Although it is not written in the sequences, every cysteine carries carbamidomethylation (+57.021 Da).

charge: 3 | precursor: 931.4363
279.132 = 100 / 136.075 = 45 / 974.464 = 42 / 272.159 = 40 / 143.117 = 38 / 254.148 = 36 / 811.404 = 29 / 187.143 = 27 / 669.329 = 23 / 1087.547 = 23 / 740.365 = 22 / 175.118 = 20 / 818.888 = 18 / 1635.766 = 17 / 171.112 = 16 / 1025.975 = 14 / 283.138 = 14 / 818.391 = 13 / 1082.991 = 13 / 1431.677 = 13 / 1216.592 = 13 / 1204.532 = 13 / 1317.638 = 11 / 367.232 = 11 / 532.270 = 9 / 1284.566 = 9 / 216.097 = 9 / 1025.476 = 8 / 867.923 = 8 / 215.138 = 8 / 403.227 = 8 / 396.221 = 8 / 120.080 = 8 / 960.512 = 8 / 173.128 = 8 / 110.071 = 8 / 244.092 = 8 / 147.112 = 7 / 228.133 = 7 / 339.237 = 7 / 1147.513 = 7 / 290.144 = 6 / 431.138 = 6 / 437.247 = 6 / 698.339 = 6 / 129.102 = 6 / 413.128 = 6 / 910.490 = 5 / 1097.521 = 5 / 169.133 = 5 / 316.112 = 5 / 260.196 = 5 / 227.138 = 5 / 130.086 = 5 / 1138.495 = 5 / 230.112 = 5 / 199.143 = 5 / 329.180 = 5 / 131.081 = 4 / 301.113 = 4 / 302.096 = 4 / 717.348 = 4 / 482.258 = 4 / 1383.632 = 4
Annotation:
mz,ion
175.118,y1
290.144,y2
403.227,y3
532.270,y4
669.329,y5
740.365,y6
811.404,y7
974.464,y8
1087.547,y9
1216.592,y10
1317.638,y11
1431.677,y12
1635.766,y14
818.391,y14++
867.923,y15++
1025.476,y18++
171.112,b2
272.159,b3
1138.495,y20-NH3++
254.148,b3-H2O
367.232,b4-H2O
482.258,b5-NH3
143.117,a2
187.143,IT-CO internal
215.138,IT internal
216.097,NT internal
228.133,IN internal
244.092,NE internal
301.113,ENG internal
316.112,GEE internal
329.180,TIN internal
110.071,immonium H
120.080,immonium F
136.075,immonium Y
818.888,y14++ isotope
1025.975,y18++ isotope
Proposed peptides:
1. GITINENGEEVGFNTEIYAAHEIDR via the M+1 peak | highly likely
Chemical formula: C120H183N33O44
Share of listed intensity explained: 68%
Bond coverage: 17 of 24
Measured neutral mass: 2791.287 Da (M+1 peak)

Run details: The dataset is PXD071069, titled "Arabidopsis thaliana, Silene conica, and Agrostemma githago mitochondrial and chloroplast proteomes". Percoll-gradient chloroplasts from rosette leaves; lysis with PreOmics iST buffer, S-trap trypsin digestion; nanoLC (EASY-nLC 1200, Aurora 25 cm C18, 160 min gradient) on Q Exactive HF, positive ESI, data-dependent top-12 MS/MS; label-free quantification. Sample details: organism: Arabidopsis thaliana; strain: Col-0; material: purified chloroplasts from rosette leaves; time: about 9 weeks after sowing; medium: potting mix, short day (10 h light); extract: PreOmics iST lysis, S-trap tryptic digest. The digest was prepared with trypsin. Instrument = Q Exactive HF; fragmentation = HCD.